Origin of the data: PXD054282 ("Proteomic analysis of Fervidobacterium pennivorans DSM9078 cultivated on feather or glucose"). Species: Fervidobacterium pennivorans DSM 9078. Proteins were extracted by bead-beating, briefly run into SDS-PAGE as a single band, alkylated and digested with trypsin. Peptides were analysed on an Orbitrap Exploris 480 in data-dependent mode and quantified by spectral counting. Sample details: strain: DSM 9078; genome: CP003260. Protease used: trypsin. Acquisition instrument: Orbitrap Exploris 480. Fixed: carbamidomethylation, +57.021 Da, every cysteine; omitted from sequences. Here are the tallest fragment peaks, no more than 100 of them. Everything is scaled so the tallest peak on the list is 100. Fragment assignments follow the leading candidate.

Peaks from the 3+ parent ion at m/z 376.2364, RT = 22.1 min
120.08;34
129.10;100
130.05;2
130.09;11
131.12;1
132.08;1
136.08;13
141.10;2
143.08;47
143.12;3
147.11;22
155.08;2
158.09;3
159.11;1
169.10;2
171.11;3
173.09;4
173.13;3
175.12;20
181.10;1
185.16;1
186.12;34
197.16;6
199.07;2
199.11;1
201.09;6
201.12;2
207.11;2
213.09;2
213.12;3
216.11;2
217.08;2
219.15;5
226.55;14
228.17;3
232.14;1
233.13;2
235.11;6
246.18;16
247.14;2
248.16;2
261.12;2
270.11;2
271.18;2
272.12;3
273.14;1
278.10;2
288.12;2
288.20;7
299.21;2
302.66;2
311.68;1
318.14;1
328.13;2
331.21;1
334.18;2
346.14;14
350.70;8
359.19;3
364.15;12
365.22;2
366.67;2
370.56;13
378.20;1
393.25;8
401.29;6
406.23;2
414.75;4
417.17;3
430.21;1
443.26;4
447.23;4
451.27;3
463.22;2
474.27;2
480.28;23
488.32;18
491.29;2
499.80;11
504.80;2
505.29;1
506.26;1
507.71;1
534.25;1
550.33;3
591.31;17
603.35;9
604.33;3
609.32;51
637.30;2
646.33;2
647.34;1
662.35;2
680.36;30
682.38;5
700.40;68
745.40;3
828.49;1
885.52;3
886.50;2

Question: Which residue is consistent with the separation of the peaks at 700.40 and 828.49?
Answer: The gap comes to 128.09. The residue that fits is lysine (K), residue mass 128.09.

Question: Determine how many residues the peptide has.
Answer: Its length is 10 residues.

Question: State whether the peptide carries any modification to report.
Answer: None to report.

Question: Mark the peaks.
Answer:
141.10: b3-H2O++
158.09: y1-NH3+
175.12: y1+
271.18: y2-NH3+
288.20: y2+
299.21: b3+
311.68: b6-NH3++
350.70: y6++
370.56: precursor-NH3+++
401.29: y3+
406.23: y7-NH3++
414.75: y7++
443.26: y8++
488.32: y4+
491.29: y9-NH3++
499.80: y9++
603.35: y5+
700.40: y6+
828.49: y7+
885.52: y8+

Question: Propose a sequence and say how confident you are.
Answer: KLGKPDSLIR, 99%